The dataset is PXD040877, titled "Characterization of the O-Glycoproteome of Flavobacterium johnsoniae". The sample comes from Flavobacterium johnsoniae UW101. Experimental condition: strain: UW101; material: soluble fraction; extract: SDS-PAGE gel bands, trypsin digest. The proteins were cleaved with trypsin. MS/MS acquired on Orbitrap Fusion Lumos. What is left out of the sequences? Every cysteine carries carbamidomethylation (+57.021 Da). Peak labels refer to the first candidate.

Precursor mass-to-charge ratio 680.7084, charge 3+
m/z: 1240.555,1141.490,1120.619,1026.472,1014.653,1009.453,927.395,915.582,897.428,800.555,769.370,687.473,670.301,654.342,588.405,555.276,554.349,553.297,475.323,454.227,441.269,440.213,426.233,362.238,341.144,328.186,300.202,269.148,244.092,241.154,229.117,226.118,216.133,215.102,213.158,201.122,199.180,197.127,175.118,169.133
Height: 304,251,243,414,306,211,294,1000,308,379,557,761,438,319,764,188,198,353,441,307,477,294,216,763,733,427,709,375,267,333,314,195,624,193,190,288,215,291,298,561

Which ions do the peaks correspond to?
y3 +SKK 362.238; y4 +I 475.323; y5 +L 588.405; y6 +V 687.473; y7 +L 800.555; y8 +D 915.582; y9 +V 1014.653; b2 +VP 197.127; b4 +QD 440.213; b5 +I 553.297; b6 +T 654.342; b7 +D 769.370; b8 +Q 897.428; b9 +E 1026.472; b11 +VD 1240.555; b9-NH3 1009.453; a2 169.133; internal IS 201.122; internal LV 213.158; internal VD 215.102; internal SK 216.133; internal PQ 226.118; internal DI 229.117; internal QD 244.092; internal VDL 328.186; internal PQD 341.144; internal DLVL 441.269; internal PQDI 454.227; internal PQDIT 555.276; internal PQDITD 670.301

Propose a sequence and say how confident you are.
VPQDITDQEVDLVLISKK
Reliability: 0.90
Other contenders: PVQDITDQEVDLVLISKK 0.10
The order of two neighbouring residues is in doubt.

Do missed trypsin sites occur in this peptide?
1; cleavage was missed after K17.

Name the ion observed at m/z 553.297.
The signal at m/z 553.297 is annotated b5: the first 5 residues (VPQDI), charge 1+.

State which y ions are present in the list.
y3, y4, y5, y6, y7, y8 and y9.